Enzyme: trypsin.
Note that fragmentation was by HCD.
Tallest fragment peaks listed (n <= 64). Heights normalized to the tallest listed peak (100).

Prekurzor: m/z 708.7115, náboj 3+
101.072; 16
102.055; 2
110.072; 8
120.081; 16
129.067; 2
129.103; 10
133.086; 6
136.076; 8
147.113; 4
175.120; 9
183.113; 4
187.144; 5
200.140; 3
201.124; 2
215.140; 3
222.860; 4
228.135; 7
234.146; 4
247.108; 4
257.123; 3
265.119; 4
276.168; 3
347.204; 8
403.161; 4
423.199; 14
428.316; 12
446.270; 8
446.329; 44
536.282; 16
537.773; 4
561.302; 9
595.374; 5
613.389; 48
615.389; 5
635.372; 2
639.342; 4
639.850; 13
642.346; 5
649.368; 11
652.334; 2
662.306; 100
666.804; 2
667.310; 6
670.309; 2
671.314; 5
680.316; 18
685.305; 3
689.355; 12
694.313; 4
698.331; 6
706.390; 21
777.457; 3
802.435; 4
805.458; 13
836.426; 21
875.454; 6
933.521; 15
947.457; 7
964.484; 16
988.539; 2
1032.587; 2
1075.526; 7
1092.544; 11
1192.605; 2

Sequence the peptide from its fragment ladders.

The precursor m/z of 708.7115 at charge 3+ translates to a neutral mass of 2123.113 Da.

The y ladder begins at 19.018 (water plus a proton) and is read from the C-terminus:
y1 175.120: +156.102 = R
y2 276.168: +101.048 = T
y3 347.204: +71.036 = A
y4 446.270: +99.066 = V
y5 561.302: +115.032 = D
y6 689.355: +128.053 = Q
y7 836.426: +147.071 = F
y8 964.484: +128.058 = Q
y9 1092.544: +128.060 = Q
Beyond the last y ion, up to the whole peptide (MH+): 1031.58 = a gap (residues unknown)

b-ion ladder, read starting at the N-terminus, from a single proton (1.007):
b ion 423.199: +422.192 = a gap (residues unknown)
b ion 536.282: +113.083 = L/I
b ion 649.368: +113.086 = L/I
b ion 706.390: +57.022 = G
b ion 805.458: +99.068 = V
b ion 933.521: +128.063 = Q
b ion 1032.587: +99.066 = V

Together the steps give (422.192 Da)LLGVQVQQFQDVATR, with each open stretch written as its mass. Mass does not tell L from I, so L stands for either.

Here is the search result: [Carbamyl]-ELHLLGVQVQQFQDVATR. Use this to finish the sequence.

[Carbamyl]-ELH weighs 422.191, for the gap of 422.192.
The peptide's calculated mass is 2123.112 Da.

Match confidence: firm, 99%
Fragment assignments: 101.07 [immonium Q], 102.06 [immonium E], 110.07 [immonium H], 120.08 [immonium F], 175.12 [y1], 276.17 [y2], 347.20 [y3], 423.20 [b3], 446.27 [y4], 536.28 [b4], 537.77 [y9-H2O²⁺], 561.30 [y5], 649.37 [b5], 689.36 [y6], 706.39 [b6], 805.46 [b7], 836.43 [y7], 933.52 [b8], 947.46 [y8-NH3], 964.48 [y8], 1032.59 [b9], 1075.53 [y9-NH3], 1092.54 [y9]